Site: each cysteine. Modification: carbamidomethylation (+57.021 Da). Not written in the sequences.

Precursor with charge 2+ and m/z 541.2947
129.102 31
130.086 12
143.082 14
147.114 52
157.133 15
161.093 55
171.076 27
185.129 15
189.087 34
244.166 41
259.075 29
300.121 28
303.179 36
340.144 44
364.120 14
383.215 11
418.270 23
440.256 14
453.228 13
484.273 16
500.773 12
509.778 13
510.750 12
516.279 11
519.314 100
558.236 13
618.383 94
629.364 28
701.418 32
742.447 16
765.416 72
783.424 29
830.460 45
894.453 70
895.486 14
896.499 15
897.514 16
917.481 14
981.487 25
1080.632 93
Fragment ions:
y1	147.114
y2	244.166
y5	516.279
y6	629.364
y7	742.447
y8²⁺	440.256
b3	340.144
b4	453.228
y1-H2O	129.102
y1-NH3	130.086
ID: MAHLISGQPK
Assignment confidence: 0.99
Modified residues: none
Theoretical neutral mass: 1080.5750 Da
Cleavages seen: 6 of 9
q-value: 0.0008
Source protein: BRD4-interacting chromatin-remodeling complex-associated protein isoform X1 (LOC113491872, A0A7E5V9A2)
Taxon: Trichoplusia ni
Precursor neutral mass: 1080.575 Da

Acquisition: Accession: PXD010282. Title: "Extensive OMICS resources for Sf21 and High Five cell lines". Species listed for the study: Spodoptera frugiperda and Trichoplusia ni. Sample details: strain: High Five; material: cells; extract: tryptic peptides, high pH reversed-phase prefractionated; method: MaxQuant Andromeda peak list, HCD FTMS. Protein digestion was performed with trypsin. Peaks come from MaxQuant's processed lists, in which most multiply charged fragments are given as 1+.